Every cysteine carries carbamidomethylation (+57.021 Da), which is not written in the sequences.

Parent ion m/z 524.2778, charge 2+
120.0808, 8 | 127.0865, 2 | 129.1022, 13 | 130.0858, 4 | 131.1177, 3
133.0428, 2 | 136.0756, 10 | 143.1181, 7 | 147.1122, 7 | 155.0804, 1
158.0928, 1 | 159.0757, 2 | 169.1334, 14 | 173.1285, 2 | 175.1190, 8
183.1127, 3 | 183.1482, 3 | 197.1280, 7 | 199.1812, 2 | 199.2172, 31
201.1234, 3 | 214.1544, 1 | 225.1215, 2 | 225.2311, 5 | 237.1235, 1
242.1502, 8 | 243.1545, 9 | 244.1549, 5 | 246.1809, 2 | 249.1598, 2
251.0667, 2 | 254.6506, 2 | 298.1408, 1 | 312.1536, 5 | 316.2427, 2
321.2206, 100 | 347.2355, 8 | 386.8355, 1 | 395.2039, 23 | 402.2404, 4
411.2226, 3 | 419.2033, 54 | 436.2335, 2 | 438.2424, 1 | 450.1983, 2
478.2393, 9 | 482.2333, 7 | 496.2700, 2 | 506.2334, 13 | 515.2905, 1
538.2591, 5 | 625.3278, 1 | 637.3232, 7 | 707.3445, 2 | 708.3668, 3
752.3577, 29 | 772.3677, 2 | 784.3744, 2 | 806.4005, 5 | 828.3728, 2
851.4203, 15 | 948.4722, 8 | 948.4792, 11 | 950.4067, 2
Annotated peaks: 752.3577 = y6 | 851.4203 = y7 | 169.1334 = a2 | 948.4792 = y8 | 136.0756 = Imm-Y | 175.1190 = y1 | 197.1280 = b2 | 637.3232 = y5 | 538.2591 = y4 | 312.1536 = internal PVD | 411.2226 = b4 | 450.1983 = y3-NH3 | 158.0928 = y1-NH3
Proposed sequence: VPVDVAYQ[+0.9840]R, probability 98%
Modified residues: deamidation on Q8; Formula: C47H74N12O15; Bond coverage: 6 of 8; Observed mass: 1046.541 Da

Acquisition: The biological material was derived from Homo sapiens. Experimental condition: material: laser-microdissected glomeruli (FFPE kidney biopsy). The protease used was trypsin.